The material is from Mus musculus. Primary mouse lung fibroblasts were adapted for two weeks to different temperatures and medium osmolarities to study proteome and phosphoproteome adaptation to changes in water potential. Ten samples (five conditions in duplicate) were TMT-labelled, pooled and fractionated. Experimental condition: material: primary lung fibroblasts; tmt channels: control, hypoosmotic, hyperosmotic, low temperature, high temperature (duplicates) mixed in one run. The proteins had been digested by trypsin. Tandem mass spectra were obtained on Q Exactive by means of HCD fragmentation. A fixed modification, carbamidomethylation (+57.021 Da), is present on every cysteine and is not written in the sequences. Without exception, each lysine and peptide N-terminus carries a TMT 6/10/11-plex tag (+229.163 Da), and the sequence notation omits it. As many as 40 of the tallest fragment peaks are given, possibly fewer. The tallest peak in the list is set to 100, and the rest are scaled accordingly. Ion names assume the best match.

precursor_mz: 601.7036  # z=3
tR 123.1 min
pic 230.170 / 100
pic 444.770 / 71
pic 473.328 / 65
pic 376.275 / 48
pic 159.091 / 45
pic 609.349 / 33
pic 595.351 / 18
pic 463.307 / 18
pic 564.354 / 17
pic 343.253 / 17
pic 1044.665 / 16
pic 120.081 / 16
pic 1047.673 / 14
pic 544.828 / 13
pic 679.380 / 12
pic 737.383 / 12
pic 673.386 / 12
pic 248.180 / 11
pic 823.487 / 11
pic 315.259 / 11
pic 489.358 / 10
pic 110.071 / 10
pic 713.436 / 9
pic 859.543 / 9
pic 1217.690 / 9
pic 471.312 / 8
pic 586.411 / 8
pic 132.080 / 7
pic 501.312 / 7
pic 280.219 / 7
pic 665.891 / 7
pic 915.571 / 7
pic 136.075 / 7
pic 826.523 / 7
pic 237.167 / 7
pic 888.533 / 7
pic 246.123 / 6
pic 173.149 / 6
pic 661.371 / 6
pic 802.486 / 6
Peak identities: 159.091 = immonium W, 230.170 = cleaved tag, 237.167 = y2^2+, 376.275 = y1, 444.770 = b3^2+, 473.328 = y2, 501.312 = b4^2+, 544.828 = b5^2+, 586.411 = y3, 609.349 = b6^2+, 665.891 = b7^2+, 802.486 = y5, 888.533 = b3, 915.571 = y6, 1217.690 = b6
Assignment: KWDLSELPK (0.99)
PTMs: only the fixed ones | Monoisotopic mass: 1802.0911 Da | Precursor mass error: -1.2 ppm | Explained intensity: 61% | Bonds covered: 6 of 8 | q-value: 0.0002 | From protein: Probable ATP-dependent RNA helicase DDX17 (Ddx17, Q501J6) | Organism: Mus musculus